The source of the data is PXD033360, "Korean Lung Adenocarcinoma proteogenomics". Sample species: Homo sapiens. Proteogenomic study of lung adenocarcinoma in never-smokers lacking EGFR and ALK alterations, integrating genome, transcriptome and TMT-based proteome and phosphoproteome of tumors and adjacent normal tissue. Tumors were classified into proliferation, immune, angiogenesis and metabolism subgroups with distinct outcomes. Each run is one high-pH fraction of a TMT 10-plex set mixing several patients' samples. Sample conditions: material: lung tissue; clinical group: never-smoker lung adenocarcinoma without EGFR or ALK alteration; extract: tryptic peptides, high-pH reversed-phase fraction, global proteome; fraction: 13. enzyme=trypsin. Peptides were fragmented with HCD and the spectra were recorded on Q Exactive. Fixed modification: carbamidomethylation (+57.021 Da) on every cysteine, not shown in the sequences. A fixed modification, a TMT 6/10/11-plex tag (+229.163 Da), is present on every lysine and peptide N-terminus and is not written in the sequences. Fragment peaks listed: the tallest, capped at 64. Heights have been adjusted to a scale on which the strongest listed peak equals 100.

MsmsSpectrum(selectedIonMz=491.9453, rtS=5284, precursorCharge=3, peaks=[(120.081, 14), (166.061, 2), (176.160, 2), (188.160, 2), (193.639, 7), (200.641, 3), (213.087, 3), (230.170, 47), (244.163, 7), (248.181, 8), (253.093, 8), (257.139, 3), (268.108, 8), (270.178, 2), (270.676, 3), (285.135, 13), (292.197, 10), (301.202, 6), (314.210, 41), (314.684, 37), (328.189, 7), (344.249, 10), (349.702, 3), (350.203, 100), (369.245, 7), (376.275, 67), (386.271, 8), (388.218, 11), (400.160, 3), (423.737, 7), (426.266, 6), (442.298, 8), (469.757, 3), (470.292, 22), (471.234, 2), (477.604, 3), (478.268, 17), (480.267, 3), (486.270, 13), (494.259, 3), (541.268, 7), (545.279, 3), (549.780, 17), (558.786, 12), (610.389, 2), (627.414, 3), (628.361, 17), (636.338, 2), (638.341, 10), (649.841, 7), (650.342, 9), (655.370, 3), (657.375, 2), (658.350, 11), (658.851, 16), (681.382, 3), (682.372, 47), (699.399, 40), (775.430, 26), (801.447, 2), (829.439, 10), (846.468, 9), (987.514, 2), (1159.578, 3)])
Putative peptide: RTPDFHDK
P(correct): 98%
Modified residues: only the fixed ones
Chemical formula: C60[13C]8H106N16[15N]2O18
Theoretical neutral mass: 1472.8142 Da
Mass error: -0.1 ppm
Protein: Cytochrome c oxidase subunit 7B, mitochondrial (COX7B, P24311)
Residues: 29-36
Protein's organism: Homo sapiens
Residues the ladder does not order: P3-D4, H6-D7
Ions assigned:
120.081,imm(F)
193.639,b1^2
213.087,internal-PD
230.170,tag ion
244.163,b2^2
253.093,internal-HD
257.139,internal-FH-28
285.135,internal-FH
314.684,y3^2
350.203,b4^2
376.275,y1
386.271,b1
388.218,y4^2
400.160,internal-DFH
423.737,b5^2
470.292,b2-17
486.270,prec-17^3
494.259,y6^2
541.268,b7-17^2
549.780,b7^2
628.361,y3
681.382,b4-18
682.372,b4-17
699.399,b4
775.430,y4
829.439,b5-17
846.468,b5
987.514,y6